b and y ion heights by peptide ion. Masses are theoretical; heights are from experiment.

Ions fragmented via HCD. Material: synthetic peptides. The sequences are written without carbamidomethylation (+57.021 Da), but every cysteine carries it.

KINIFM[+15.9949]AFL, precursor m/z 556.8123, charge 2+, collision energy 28
132.1019 18 y1
279.1703 24 y2
308.6945 7 b5^2
350.2074 3 y3
356.2292 3 b3
382.2122 58 b6^2
417.7307 11 b7^2
469.3133 11 b4
497.2428 2 y4
616.3817 14 b5
644.3112 4 y5
763.4171 26 b6
834.4542 100 b7
981.5226 25 b8

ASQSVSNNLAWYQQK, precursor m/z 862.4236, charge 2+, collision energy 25
147.1128 7 y1
159.0764 2 b2
275.1714 14 y2
287.1350 8 b3
374.1670 16 b4
403.2299 22 y3
473.2354 11 b5
560.2675 4 b6
566.2933 58 y4
674.3104 3 b7
675.8437 1 y11^2
719.3597 1 y12^2
752.3726 53 y5
783.3890 11 y13^2
788.3533 5 b8
823.4097 46 y6
826.9050 3 y14^2
901.4374 10 b9
936.4938 16 y7
972.4745 7 b10
1050.5367 16 y8
1158.5538 7 b11
1164.5796 22 y9
1251.6117 100 y10
1321.6172 4 b12
1350.6801 17 y11
1437.7122 23 y12
1449.6757 2 b13
1577.7343 1 b14

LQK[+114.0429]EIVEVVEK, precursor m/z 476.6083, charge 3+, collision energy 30
147.1128 25 y1
237.6497 2 y4^2
242.1499 22 b2
242.6475 1 b3^2
276.1554 36 y2
307.1689 5 b4^2
351.7053 5 y6^2
363.7109 5 b5^2
375.2238 41 y3
474.2922 45 y4
477.7664 2 b7^2
484.2878 10 b3
593.8375 9 y9^2
603.3348 100 y5
613.3304 36 b4
657.8668 3 y10^2
702.4033 61 y6
726.4145 36 b5
815.4873 13 y7
825.4828 7 b6
944.5299 5 y8
954.5255 4 b7

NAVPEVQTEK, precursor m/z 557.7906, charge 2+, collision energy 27
186.0873 23 b2
285.1557 43 b3
415.7163 16 y7^2
465.2505 5 y8^2
505.2617 1 y4
604.3301 3 y5
733.3727 1 y6
830.4254 100 y7
929.4938 6 y8

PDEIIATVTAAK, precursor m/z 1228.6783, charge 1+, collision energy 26
342.1296 41 b3
390.2347 41 y4
455.2137 73 b4
489.3031 31 y5
568.2977 82 b5
590.3508 71 y6
639.3348 100 b6
661.3879 94 y7
740.3825 80 b7
774.4720 39 y8
839.4509 61 b8
887.5560 22 y9
940.4986 51 b9
1011.5357 47 b10
1016.5986 61 y10
1082.5729 65 b11

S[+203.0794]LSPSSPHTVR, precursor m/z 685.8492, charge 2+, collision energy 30
175.1190 3 y1
375.2350 4 y3
392.2090 3 y7^2
440.7354 99 y8^2
484.2514 100 y9^2
609.3467 29 y5
696.3787 11 y6
783.4108 14 y7
880.4636 78 y8
967.4955 51 y9

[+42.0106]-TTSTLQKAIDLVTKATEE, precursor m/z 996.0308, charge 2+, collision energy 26
378.1507 4 y3
433.1929 14 b4
449.1878 10 y4
546.2770 18 b5
551.2930 4 b10^2
577.2828 27 y5
607.8350 9 b11^2
657.3692 5 b12^2
659.3666 4 y12^2
678.3304 58 y6
707.8930 13 b13^2
723.3959 4 y13^2
771.9405 6 b14^2
777.3989 23 y7
779.9380 6 y14^2
807.4590 74 b15^2
830.4618 3 y15^2
857.9829 65 b16^2
873.4677 15 b8
873.9778 4 y16^2
890.4829 46 y8
922.5042 100 b17^2
924.5016 14 y17^2
986.5517 36 b9
1005.5099 32 y9
1101.5786 48 b10
1118.5940 14 y10
1189.6311 23 y11
1214.6627 12 b11
1313.7311 29 b12
1317.7261 12 y12
1414.7788 14 b13
1445.7845 9 y13